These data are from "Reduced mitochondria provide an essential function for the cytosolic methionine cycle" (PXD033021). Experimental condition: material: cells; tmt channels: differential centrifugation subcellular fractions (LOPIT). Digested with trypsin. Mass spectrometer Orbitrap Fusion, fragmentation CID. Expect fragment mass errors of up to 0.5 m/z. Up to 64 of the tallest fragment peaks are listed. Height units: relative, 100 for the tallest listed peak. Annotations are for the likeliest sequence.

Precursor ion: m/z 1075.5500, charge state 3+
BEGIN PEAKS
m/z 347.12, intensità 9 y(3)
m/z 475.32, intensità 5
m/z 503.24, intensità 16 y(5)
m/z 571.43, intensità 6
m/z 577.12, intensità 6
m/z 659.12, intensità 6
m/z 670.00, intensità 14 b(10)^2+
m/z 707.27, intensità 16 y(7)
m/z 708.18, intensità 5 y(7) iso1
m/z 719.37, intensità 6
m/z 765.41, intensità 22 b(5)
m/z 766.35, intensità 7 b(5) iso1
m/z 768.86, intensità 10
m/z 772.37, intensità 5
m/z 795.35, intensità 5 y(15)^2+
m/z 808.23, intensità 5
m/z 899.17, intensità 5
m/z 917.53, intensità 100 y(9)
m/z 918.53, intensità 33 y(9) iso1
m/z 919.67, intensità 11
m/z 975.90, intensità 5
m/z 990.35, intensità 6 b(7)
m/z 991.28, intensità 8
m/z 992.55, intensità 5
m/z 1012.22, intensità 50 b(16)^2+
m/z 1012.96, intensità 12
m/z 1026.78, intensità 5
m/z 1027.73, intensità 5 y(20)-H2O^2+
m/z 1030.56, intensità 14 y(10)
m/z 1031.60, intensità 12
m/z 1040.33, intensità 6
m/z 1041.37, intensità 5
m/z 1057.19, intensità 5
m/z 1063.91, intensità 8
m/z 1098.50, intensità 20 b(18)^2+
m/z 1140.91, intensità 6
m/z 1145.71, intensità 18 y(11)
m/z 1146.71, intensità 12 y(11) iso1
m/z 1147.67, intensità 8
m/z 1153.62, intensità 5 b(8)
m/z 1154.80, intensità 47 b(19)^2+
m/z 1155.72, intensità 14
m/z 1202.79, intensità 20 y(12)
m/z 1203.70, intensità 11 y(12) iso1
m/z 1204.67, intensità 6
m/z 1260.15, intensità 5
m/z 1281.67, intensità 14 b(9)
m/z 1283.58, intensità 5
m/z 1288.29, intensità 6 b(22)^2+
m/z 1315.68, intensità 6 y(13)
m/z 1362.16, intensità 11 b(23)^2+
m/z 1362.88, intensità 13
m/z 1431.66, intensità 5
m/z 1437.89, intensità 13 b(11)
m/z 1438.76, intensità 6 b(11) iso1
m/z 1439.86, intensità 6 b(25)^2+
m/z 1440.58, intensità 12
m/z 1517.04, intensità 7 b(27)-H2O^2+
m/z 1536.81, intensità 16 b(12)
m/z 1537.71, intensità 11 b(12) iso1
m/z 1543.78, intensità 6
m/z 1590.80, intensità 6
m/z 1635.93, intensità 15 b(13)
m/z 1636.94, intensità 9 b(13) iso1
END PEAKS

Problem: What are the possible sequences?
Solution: (+229.16)-M(+15.99)TEGTPQYQGVVVC(+57.02)NLGDLPLGFGVTAR
How sure: 0.99
Competing matches: none found

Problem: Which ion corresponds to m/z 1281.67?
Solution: The ion b(9) accounts for m/z 1281.67: the first 9 residues (MTEGTPQYQ), charge 1+.

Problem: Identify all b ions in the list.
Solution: b5, b7, b8, b9, b10, b11, b12, b13, b16, b18, b19, b22, b23 and b25.

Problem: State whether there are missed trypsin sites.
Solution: There are none.